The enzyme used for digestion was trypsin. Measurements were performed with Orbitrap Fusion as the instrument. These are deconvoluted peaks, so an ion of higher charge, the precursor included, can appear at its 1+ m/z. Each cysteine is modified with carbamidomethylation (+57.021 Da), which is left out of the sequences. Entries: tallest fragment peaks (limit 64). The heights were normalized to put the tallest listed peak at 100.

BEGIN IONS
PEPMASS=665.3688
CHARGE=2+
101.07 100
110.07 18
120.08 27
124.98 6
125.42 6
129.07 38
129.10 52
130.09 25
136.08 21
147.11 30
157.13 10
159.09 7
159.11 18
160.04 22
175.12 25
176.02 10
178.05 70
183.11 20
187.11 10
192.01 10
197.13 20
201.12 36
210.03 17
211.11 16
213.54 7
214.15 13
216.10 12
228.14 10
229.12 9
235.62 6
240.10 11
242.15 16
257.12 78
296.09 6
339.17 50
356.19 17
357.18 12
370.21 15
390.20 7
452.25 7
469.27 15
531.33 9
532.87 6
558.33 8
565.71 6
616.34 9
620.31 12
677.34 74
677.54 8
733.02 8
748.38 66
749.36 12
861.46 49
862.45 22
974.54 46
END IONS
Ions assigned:
175.12 → y1
620.31 → y5
677.34 → y6
748.38 → y7
861.46 → y8
974.54 → y9
129.07 → b2
257.12 → b3
356.19 → b4
469.27 → b5
240.10 → b3-NH3
452.25 → b5-NH3
101.07 → a2
228.14 → int. QV
242.15 → int. LAG
136.08 → Y immonium
Peptide: GAQVLLAGPQGYR
Match probability: 99%
Modifications: none | Molecular formula: C59H96N18O17 | Error: +2.2 ppm | Matched intensity: 47% | Precursor neutral mass: 1328.723 Da | Residues whose order the peaks leave open: G1-A2, P9-Y12